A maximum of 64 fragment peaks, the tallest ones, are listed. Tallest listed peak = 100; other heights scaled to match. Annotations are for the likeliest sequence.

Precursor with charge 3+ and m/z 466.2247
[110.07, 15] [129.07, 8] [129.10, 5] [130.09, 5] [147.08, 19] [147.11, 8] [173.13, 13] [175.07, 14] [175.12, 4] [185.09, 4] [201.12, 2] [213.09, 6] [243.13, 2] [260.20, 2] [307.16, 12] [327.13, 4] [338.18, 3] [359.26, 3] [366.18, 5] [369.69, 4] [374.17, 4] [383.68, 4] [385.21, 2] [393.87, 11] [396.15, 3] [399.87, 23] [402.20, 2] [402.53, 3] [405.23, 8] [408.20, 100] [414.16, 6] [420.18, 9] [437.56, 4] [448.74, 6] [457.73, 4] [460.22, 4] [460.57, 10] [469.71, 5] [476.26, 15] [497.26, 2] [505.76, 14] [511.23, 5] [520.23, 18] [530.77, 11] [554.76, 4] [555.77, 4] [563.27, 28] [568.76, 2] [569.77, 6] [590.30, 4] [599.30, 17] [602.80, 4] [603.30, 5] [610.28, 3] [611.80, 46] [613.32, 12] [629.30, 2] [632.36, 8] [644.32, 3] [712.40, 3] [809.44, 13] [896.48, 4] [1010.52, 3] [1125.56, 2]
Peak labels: 175.12 -> y_1 +R, 476.26 -> y_4 +GML, 613.32 -> y_5 +H, 307.16 -> y_5^2+, 712.40 -> y_6 +V, 809.44 -> y_7 +P, 405.23 -> y_7^2+, 896.48 -> y_8 +S, 448.74 -> y_8^2+, 1010.52 -> y_9 +N, 505.76 -> y_9^2+, 563.27 -> y_10^2+ +D, 611.80 -> y_11^2+ +P, 408.20 -> y_11^3+, 175.07 -> b_2 +SS, 554.76 -> y_10-NH3^2+, 602.80 -> y_11-H2O^2+, 147.08 -> a_2, 460.22 -> precursor-H2O^3+, 185.09 -> int(SP), 213.09 -> int(PD), 327.13 -> int(PDN), 414.16 -> int(SPDN), 610.28 -> int(PDNSPV), 110.07 -> H immonium
Peptide call: SSPDNSPVHGMLR [99%]
Mods: none | Formula: C57H93N19O20S | Monoisotopic mass: 1395.6565 Da | Mass error: -3.0 ppm | Intensity explained: 60% | Observed mass: 1395.652 Da

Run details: Fragmentation mode: HCD. No biological sample was used; the peptides were synthesised.